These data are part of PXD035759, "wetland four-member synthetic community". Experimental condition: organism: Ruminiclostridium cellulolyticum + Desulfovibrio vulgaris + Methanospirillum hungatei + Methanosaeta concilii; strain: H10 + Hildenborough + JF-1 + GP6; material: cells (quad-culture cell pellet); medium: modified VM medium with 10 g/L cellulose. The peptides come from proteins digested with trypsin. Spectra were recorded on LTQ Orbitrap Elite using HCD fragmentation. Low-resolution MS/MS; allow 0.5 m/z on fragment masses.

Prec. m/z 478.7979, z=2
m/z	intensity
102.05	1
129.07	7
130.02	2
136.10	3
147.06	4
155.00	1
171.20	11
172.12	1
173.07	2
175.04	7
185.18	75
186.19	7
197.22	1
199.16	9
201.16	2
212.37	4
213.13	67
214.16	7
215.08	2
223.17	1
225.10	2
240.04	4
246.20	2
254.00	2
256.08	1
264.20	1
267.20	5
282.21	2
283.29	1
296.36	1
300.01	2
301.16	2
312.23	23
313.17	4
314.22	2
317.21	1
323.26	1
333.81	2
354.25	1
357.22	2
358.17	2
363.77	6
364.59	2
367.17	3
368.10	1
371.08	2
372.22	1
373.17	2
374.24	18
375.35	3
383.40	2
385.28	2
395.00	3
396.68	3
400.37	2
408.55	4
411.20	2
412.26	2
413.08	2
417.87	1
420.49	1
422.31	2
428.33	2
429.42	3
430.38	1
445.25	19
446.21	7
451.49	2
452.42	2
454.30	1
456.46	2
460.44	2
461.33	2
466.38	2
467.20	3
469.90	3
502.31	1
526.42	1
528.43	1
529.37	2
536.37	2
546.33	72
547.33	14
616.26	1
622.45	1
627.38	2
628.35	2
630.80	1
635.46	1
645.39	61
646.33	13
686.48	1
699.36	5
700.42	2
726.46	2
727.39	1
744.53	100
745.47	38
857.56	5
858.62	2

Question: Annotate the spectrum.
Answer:
mz,ion
374.24,y4
445.25,y5
546.33,y6
645.39,y7
744.53,y8
857.56,y9
213.13,b2
312.23,b3
357.22,y4-NH3
529.37,y6-NH3
628.35,y7-NH3
185.18,a2
375.35,y4 13C
446.21,y5 13C
547.33,y6 13C
646.33,y7 13C
745.47,y8 13C
858.62,y9 13C

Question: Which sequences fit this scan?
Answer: VIVVTAGAAR
Estimated probability: 0.99
Could also be: none found

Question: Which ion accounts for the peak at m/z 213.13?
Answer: Peak at m/z 213.13, assigned b2: the first 2 residues (VI), charge 1+.

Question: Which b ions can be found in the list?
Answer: b2 and b3.